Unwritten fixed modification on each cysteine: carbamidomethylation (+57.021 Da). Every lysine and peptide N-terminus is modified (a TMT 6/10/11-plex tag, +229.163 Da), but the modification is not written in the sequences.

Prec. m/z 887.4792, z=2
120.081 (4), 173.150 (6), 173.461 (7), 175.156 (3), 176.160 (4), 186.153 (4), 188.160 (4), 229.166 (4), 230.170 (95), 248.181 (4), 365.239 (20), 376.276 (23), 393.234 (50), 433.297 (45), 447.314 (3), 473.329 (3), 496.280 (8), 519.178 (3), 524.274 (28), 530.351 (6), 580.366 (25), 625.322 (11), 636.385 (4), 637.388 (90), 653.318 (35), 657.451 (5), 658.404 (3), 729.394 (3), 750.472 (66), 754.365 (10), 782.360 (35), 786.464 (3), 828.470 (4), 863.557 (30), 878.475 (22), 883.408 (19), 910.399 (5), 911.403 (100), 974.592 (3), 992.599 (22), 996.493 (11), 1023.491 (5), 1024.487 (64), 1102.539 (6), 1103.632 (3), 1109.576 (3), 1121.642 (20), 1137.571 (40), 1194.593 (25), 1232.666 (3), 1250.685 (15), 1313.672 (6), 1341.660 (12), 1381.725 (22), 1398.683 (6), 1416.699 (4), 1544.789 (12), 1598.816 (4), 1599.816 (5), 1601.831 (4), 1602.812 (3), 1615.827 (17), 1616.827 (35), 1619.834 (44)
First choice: YMEEEILGFGK (99%)
Modifications: only the fixed ones
Formula: C76[13C]8H130N14[15N]2O23S
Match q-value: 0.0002
Protein: Acrosin-binding protein (ACRBP, Q8NEB7)
Position in protein: 348-358
Species: Homo sapiens
Neutral mass: 1772.944 Da
Residues the ladder does not order: none
Interpreted peaks:
911.403  b5
230.170  cleaved tag
637.388  y4
750.472  y5
1024.487  b6
393.234  b1
433.297  y2
1137.571  b7
653.318  b3
782.360  b4
863.557  y6
524.274  b2
580.366  y3
1194.593  b8
376.276  y1
992.599  y7
878.475  p-18^2
1381.725  y10
365.239  a1
1121.642  y8
883.408  a5
1250.685  y9
1341.660  b9
625.322  a3
996.493  a6
754.365  a4
496.280  a2
1398.683  b10
1313.672  a9
120.081  immonium F
1109.576  a7
974.592  y7-18
1232.666  y9-18
519.178  MEEE internal
1103.632  y8-18

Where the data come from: In terms of species, the sample is from Homo sapiens. Conditions of this sample: material: sperm from semen; clinical group: normal. Enzyme: trypsin. Instrument: Orbitrap Fusion; fragmentation: HCD.